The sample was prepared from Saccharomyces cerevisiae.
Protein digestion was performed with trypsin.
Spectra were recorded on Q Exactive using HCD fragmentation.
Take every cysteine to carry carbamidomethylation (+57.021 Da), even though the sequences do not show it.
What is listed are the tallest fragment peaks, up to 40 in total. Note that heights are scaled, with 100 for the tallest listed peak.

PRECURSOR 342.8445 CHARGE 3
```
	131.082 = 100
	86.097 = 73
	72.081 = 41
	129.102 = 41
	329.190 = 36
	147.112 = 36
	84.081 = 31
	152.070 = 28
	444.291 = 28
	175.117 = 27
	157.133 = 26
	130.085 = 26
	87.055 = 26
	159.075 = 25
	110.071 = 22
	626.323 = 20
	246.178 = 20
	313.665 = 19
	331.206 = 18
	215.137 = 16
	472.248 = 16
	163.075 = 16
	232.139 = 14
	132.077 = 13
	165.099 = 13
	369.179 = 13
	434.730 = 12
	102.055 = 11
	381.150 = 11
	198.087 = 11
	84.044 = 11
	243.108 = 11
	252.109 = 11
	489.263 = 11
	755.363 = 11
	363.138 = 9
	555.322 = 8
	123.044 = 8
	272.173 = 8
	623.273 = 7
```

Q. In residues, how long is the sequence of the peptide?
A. 9 amino acid residues.

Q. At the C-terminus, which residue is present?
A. Lysine (K)

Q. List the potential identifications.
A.
1) SALEHNEVK (prob. 99%)

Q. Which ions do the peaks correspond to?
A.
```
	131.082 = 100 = a2
	86.097 = 73 = imm. L/I
	72.081 = 41 = imm. V
	129.102 = 41 = y1-H2O
	329.190 = 36 = unknown
	147.112 = 36 = y1
	84.081 = 31 = imm. K-NH3
	152.070 = 28 = unknown
	444.291 = 28 = unknown
	175.117 = 27 = unknown
	157.133 = 26 = unknown
	130.085 = 26 = y1-NH3
	87.055 = 26 = imm. N
	159.075 = 25 = b2
	110.071 = 22 = imm. H
	626.323 = 20 = y5
	246.178 = 20 = y2
	313.665 = 19 = y5^2
	331.206 = 18 = unknown
	215.137 = 16 = unknown
	472.248 = 16 = unknown
	163.075 = 16 = unknown
	232.139 = 14 = unknown
	132.077 = 13 = unknown
	165.099 = 13 = unknown
	369.179 = 13 = y6-H2O^2
	434.730 = 12 = y7^2
	102.055 = 11 = imm. E
	381.150 = 11 = internal-EHN
	198.087 = 11 = unknown
	84.044 = 11 = imm. E-H2O
	243.108 = 11 = unknown
	252.109 = 11 = internal-HN
	489.263 = 11 = y4
	755.363 = 11 = y6
	363.138 = 9 = internal-EHN-H2O
	555.322 = 8 = unknown
	123.044 = 8 = unknown
	272.173 = 8 = unknown
	623.273 = 7 = unknown
```

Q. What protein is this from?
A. SRP-independent targeting protein 3 (PHO88, P38264), residues 129 to 137.